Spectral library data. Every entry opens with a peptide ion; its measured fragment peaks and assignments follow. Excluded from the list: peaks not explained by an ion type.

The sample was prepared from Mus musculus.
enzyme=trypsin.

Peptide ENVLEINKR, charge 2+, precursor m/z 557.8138
772.467 <100> <y6>
659.382 <88> <y5>
244.093 <54> <b2>
175.119 <43> <y1>
530.342 <39> <y4>
871.531 <31> <y7>
226.082 <28> <b2-H2O>
325.150 <20> <b3-H2O>
343.161 <19> <b3>
386.737 <15> <y6²⁺>
216.098 <14> <a2>
339.166 <13> <internal-EIN-H2O>
102.055 <12> <a1>
417.256 <12> <y3>
357.176 <9> <internal-EIN>
Estimated confidence: 99%

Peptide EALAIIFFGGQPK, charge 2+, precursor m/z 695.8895
893.487 <100> <y8>
780.403 <90> <y7>
201.087 <73> <b2>
314.171 <70> <b3>
385.207 <65> <b4>
120.081 <65> <immonium F>
244.165 <60> <y2>
129.102 <58> <y1-H2O>
296.160 <52> <b3-H2O>
1006.572 <46> <y9>
633.335 <45> <y6>
367.197 <41> <b4-H2O>
486.268 <34> <y5>
1077.606 <33> <y10>
185.128 <26> <internal-AL>
173.092 <24> <a2>
498.293 <20> <b5>
261.157 <19> <internal-IF>
147.113 <19> <y1>
390.177 <16> <internal-FGGQ>
298.211 <16> <internal-LAI>
183.076 <15> <b2-H2O>
157.133 <14> <internal-AL-CO>
Estimated confidence: 99%